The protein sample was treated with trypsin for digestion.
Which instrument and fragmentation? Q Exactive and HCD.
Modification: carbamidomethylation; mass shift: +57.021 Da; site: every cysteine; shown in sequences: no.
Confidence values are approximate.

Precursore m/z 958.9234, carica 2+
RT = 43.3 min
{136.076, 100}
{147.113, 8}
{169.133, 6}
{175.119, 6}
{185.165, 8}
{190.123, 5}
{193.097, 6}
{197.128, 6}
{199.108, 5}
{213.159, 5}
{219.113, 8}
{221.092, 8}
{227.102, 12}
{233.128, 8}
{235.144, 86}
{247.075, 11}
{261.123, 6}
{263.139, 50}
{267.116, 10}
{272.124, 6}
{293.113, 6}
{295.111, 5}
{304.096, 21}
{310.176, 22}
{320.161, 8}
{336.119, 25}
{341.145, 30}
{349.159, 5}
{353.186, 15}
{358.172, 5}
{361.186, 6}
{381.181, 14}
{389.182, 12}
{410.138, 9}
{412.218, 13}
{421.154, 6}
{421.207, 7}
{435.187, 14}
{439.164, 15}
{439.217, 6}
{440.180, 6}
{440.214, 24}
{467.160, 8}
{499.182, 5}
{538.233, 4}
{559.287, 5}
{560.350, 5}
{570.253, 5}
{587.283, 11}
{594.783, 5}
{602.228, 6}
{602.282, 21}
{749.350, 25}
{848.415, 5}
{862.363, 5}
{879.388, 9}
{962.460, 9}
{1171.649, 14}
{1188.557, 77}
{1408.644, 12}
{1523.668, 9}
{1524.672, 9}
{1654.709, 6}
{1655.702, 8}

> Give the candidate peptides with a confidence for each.
#1 VYMDGYPENVFYEYK, 99%

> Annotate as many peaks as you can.
136.076,immonium Y
235.144,a2
1188.557,y9
263.139,b2
341.145,internal-PEN
336.119,internal-DGY
749.350,y5
440.214,internal-PENV
310.176,y2
304.096,internal-MDG
602.282,y4
1408.644,y11
227.102,internal-PE
247.075,internal-MD
587.283,internal-PENVF
267.116,internal-YM-CO
1524.672,y12 iso1
410.138,internal-YMD
1523.668,y12
962.460,y7
147.113,y1
233.128,internal-YP-CO
467.160,internal-YMDG
1655.702,y13 iso1
221.092,internal-GY
421.207,y3-H2O
1654.709,y13
439.217,y3
293.113,internal-YE
261.123,internal-YP
440.180,internal-FYE
193.097,internal-GY-CO
361.186,internal-NVF
199.108,internal-PE-CO
848.415,y6
295.111,internal-YM
594.783,y9 2+

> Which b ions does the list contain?
b2.

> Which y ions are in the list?
y1, y2, y3, y4, y5, y6, y7, y9, y11, y12 and y13.

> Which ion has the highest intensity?
The ion immonium Y gives the peak at m/z 136.076; it corresponds to the immonium ion of tyrosine.